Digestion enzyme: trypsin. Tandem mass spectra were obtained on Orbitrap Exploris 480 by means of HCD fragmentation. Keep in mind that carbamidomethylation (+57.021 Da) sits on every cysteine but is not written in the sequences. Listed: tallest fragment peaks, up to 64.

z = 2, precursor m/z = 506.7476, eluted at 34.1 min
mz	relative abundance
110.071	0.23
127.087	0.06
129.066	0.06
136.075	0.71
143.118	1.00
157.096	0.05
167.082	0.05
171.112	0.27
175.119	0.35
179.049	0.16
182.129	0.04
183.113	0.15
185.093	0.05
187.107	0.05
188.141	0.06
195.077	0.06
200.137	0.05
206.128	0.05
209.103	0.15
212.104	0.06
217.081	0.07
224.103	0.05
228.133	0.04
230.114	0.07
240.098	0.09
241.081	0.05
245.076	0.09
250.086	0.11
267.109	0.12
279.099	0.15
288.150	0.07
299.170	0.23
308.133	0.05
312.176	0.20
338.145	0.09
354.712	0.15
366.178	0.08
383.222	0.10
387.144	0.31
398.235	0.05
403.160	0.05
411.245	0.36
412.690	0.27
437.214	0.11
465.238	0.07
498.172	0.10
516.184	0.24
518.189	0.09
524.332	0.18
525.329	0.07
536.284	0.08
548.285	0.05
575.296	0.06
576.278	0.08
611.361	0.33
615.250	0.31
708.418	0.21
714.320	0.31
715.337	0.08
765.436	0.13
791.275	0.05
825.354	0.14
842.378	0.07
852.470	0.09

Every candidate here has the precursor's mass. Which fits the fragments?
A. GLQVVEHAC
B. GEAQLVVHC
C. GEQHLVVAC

GLQVVEHAC, option A. Matched b and y ions stand at 11 for A, 1 for B and 2 for C.

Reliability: 0.99
Identified fragments: imm H at 110.07 | a2 at 143.12 | b2 at 171.11 | y1 at 179.05 | internal QV-CO at 200.14 | internal HA at 209.10 | internal QV at 228.13 | y2 at 250.09 | internal EH at 267.11 | b3 at 299.17 | y5++ at 308.13 | internal EHA at 338.15 | internal VEH at 366.18 | y3 at 387.14 | b4 at 398.24 | y7-H2O++ at 412.69 | internal VEHA at 437.21 | y4-H2O at 498.17 | y4 at 516.18 | y5 at 615.25 | y6 at 714.32 | y7-NH3 at 825.35 | y7 at 842.38